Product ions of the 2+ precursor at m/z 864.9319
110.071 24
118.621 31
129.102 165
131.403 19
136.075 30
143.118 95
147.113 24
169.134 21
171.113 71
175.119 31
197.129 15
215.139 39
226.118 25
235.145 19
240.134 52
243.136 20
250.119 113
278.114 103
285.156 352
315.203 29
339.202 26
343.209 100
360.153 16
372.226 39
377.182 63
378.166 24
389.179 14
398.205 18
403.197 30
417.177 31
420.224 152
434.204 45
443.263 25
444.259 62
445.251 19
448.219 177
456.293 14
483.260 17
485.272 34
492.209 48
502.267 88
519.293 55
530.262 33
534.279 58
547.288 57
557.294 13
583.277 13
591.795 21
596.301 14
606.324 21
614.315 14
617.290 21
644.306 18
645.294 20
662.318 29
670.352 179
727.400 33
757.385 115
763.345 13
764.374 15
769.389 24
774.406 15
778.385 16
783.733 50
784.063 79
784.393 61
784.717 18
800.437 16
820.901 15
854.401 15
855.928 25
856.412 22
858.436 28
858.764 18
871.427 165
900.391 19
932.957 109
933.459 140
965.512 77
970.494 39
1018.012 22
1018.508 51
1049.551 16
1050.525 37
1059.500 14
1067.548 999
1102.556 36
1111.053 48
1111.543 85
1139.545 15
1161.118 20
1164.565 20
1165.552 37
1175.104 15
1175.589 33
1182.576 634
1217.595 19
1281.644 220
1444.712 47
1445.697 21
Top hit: GINYVDPVNSPETPAR - 0.99
Modifications: none
Elemental formula: C75H117N21O26
Calculated monoisotopic mass: 1727.8479 Da
Share of listed intensity explained: 68%
Cleavages seen: 12 of 15
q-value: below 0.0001
Neutral mass: 1727.849 Da
Assignments:
* 175.119 = y1
* 343.209 = y3
* 444.259 = y4
* 670.352 = y6
* 757.385 = y7
* 871.427 = y8
* 970.494 = y9
* 1067.548 = y10
* 534.279 = y10^2+
* 1182.576 = y11
* 591.795 = y11^2+
* 1281.644 = y12
* 1444.712 = y13
* 171.113 = b2
* 285.156 = b3
* 448.219 = b4
* 547.288 = b5
* 662.318 = b6
* 858.436 = b8
* 854.401 = y8-NH3
* 1050.525 = y10-NH3
* 1164.565 = y11-H2O
* 1165.552 = y11-NH3
* 583.277 = y11-NH3^2+
* 530.262 = b5-NH3
* 644.306 = b6-H2O
* 645.294 = b6-NH3
* 1139.545 = b11-NH3
* 143.118 = a2
* 420.224 = a4
* 519.293 = a5
* 855.928 = p-H2O^2+
* 856.412 = p-NH3^2+
* 169.134 = PV-CO internal
* 197.129 = PV internal
* 250.119 = NY-CO internal
* 278.114 = NY internal
* 377.182 = NYV internal
* 378.166 = YVD internal
* 398.205 = PVNS internal
* 492.209 = NYVD internal
* 136.075 = Imm-Y
Probably mixed in: LEKGEGLPQYMKDHPVYYAGPAK [z=3] - y1 147.113, b2 243.136, y3 315.203, y4 372.226, y5 443.263, b5 557.294, y6 606.324, b6 614.315, b7 727.400, y7 769.389, y9 965.512, y11 1217.595

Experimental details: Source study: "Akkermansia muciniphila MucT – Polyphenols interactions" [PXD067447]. Sample organism: Akkermansia muciniphila ATCC BAA-835. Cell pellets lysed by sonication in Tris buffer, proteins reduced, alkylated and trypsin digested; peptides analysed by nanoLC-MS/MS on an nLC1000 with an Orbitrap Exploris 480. Sample details: strain: MucT (ATCC BAA-835); material: cells; medium: basal medium; treatment: vehicle control; time: 21 h. Enzyme: trypsin. Setup: Orbitrap Exploris 480, HCD.